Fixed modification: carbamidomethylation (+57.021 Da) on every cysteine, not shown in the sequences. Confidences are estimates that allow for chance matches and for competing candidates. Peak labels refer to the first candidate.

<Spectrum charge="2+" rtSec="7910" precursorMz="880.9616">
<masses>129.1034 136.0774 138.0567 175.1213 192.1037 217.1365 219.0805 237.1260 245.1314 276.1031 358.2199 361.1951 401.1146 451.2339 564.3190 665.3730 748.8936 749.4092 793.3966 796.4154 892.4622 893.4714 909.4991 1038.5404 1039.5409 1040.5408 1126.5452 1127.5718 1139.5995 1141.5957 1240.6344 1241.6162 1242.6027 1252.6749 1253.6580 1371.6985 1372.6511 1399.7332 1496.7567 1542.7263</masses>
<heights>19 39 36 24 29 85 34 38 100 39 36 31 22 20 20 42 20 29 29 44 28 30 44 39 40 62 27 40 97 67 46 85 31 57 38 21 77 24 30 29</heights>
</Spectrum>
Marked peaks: 665.3730 y5, 796.4154 y6 +M, 909.4991 y7 +L, 1038.5404 y8 +E, 1139.5995 y9 +T, 1252.6749 y10 +L, 1399.7332 y11 +F, 1496.7567 y12 +P, 748.8936 y12^2, 129.1034 y1-H2O, 892.4622 y7-NH3, 1241.6162 b10-H2O, 237.1260 a2, 136.0774 imm. Y, 893.4714 y7-NH3 M+1, 1039.5409 y8 M+1
Sequences that fit:
1. YTPFLTELMYQNLK [99%]
Formula: C83H125N17O23S
Intensity explained: 41%
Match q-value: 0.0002
Order taken from the database: Y1-T2, Y10-K14

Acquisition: This sample is of Homo sapiens origin. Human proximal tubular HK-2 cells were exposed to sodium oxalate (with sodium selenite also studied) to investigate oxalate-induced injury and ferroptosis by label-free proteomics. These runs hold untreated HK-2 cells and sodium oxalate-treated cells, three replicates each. The sample: strain: HK-2; material: cells. Peptides were generated by digestion with trypsin. Data were collected with HCD fragmentation on Q Exactive.